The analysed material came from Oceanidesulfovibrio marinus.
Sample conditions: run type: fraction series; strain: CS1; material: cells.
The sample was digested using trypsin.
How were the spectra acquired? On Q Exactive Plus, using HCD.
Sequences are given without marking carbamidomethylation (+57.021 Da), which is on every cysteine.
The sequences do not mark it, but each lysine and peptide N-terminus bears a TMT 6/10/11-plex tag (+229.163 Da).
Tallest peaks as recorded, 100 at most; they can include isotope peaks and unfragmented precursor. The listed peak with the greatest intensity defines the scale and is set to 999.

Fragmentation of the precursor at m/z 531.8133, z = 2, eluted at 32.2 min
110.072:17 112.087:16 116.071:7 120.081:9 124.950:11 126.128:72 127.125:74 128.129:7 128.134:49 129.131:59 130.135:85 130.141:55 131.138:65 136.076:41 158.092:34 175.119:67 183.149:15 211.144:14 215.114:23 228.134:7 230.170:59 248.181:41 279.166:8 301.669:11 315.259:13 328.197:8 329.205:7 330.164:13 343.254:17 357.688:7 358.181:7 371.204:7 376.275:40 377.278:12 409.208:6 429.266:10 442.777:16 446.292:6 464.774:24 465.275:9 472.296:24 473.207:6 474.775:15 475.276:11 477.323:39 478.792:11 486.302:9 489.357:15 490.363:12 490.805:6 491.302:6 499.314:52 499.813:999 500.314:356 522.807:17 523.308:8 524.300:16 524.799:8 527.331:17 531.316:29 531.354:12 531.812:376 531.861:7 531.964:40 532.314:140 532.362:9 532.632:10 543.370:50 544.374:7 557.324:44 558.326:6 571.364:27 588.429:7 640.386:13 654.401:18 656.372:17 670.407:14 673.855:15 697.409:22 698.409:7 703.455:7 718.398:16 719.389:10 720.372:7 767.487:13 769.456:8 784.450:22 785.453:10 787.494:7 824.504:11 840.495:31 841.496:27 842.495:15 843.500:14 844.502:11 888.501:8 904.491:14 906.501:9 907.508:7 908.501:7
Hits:
* LEVM[+15.9949]LGR | high, 90%
Elemental formula: C43[13C]4H84N11[15N]O13S
Calculated monoisotopic mass: 1061.6106 Da
Mass error: +1.4 ppm
Intensity explained: 74%
Bond coverage: 5 of 6
Protein: ATP-dependent helicase (DQK91_13335, A0A6P1ZEV6)
Organism: Oceanidesulfovibrio marinus
Precursor neutral mass: 1061.612 Da
Order not shown by the fragments: L5-G6
Fragment assignments:
- 499.813: precursor-CH4SO++
- 531.812: precursor++
- 500.314: precursor-CH4SO++ isotope
- 532.314: precursor++ isotope
- 130.135: reporter
- 127.125: reporter
- 126.128: reporter
- 175.119: y1
- 131.138: reporter
- 129.131: reporter
- 230.170: whole tag
- 130.141: reporter
- 543.370: a3
- 128.134: reporter
- 158.092: y1-NH3
- 571.364: b3
- 472.296: b2
- 215.114: y2-NH3
- 654.401: b4-CH4SO
- 522.807: precursor-H2O++
- 656.372: y6-CH4SO
- 527.331: y5-CH4SO
- 343.254: b1
- 718.398: b4
- 112.087: R-NH3 immonium
- 315.259: a1
- 767.487: b5-CH4SO
- 824.504: b6-CH4SO
- 328.197: y3-NH3
- 523.308: precursor-H2O++ isotope
- 888.501: b6
- 128.129: reporter
- 720.372: y6
- 544.374: a3 isotope